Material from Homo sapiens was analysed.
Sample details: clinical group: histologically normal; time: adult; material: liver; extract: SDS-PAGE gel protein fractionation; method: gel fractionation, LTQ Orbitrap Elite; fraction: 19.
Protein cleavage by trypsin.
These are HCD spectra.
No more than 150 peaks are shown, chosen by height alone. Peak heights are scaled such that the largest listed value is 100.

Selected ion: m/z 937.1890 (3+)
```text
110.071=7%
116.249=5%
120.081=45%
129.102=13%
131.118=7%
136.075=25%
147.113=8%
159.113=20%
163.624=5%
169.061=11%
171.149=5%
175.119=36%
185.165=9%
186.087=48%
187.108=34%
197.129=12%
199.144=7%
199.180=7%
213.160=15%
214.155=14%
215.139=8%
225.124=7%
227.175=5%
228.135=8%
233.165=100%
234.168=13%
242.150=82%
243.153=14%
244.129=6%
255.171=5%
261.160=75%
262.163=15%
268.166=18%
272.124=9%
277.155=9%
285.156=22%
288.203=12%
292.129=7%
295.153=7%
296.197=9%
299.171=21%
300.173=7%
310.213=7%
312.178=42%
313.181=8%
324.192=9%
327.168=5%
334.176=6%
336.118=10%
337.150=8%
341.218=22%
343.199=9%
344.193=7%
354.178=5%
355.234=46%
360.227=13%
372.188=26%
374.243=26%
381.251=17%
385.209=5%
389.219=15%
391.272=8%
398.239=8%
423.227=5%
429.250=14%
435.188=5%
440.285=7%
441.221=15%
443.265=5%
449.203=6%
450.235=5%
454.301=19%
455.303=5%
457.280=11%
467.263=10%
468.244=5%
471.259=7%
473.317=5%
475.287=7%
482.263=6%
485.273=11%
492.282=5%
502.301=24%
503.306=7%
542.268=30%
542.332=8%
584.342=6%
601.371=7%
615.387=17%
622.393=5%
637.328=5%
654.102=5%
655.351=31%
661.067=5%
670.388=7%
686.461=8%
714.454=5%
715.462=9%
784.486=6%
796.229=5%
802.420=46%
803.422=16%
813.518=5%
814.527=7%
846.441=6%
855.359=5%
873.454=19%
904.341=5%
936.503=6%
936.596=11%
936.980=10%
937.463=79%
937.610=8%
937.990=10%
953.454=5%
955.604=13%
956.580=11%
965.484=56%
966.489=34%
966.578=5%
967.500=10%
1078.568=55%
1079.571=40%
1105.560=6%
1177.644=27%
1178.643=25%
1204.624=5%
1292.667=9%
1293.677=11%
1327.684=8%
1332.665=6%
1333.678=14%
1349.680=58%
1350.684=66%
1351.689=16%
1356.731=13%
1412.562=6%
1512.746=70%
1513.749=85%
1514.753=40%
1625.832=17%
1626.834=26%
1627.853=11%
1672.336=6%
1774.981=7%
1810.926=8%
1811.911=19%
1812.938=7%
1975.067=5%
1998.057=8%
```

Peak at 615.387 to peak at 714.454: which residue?
Subtraction gives 99.067, which matches the residue mass of valine (V) (99.068).

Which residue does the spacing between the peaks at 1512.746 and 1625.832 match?
The step is 113.086; leucine or isoleucine (L/I) has residue mass 113.084 and matches it.

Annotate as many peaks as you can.
* 110.07 = immonium H
* 120.08 = immonium F
* 136.08 = immonium Y
* 159.11 = internal VS-CO
* 171.15 = internal VV-CO
* 175.12 = y1
* 185.17 = internal LV-CO
* 186.09 = internal GQ
* 187.11 = internal VS
* 197.13 = internal LT-H2O
* 199.14 = internal VV
* 199.18 = internal IL-CO
* 213.16 = internal LV
* 214.16 = internal LQ-CO
* 215.14 = internal LT
* 227.18 = internal IL
* 233.17 = a2
* 234.17 = a2 13C
* 242.15 = internal LQ
* 243.15 = internal LQ 13C
* 244.13 = internal SVG
* 261.16 = b2
* 262.16 = b2 13C
* 272.12 = internal GDV
* 277.16 = internal IY
* 285.16 = internal VGQ
* 295.15 = y2-NH3
* 299.17 = internal GQI
* 300.17 = internal GQI 13C
* 312.18 = y2
* 313.18 = y2 13C
* 334.18 = internal IYG
* 336.12 = internal YGD
* 341.22 = internal QLV
* 343.20 = internal VSVG
* 355.23 = internal ILQ
* 372.19 = internal SVGQ
* 374.24 = b3
* 385.21 = internal GDVL
* 398.24 = internal VGQI
* 435.19 = internal YGDV
* 440.29 = internal QLVV
* 441.22 = y3
* 449.20 = internal IYGD
* 454.30 = internal LQLV
* 455.30 = internal LQLV 13C
* 485.27 = b4-NH3
* 502.30 = b4
* 503.31 = b4 13C
* 542.27 = y4
* 615.39 = b5
* 655.35 = y5
* 686.46 = a6
* 714.45 = b6
* 802.42 = y6
* 803.42 = y6 13C
* 813.52 = b7
* 965.48 = y7
* 966.49 = y7 13C
* 967.50 = y7 13C2
* 1078.57 = y8
* 1079.57 = y8 13C
* 1177.64 = y9
* 1178.64 = y9 13C
* 1292.67 = y10
* 1293.68 = y10 13C
* 1332.67 = y11-NH3
* 1349.68 = y11
* 1350.68 = y11 13C
* 1351.69 = y11 13C2
* 1512.75 = y12
* 1513.75 = y12 13C
* 1514.75 = y12 13C2
* 1625.83 = y13
* 1626.83 = y13 13C
* 1810.93 = y15

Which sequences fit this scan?
FILQLVVSVGQIYGDVLYFLTEHR [0.90]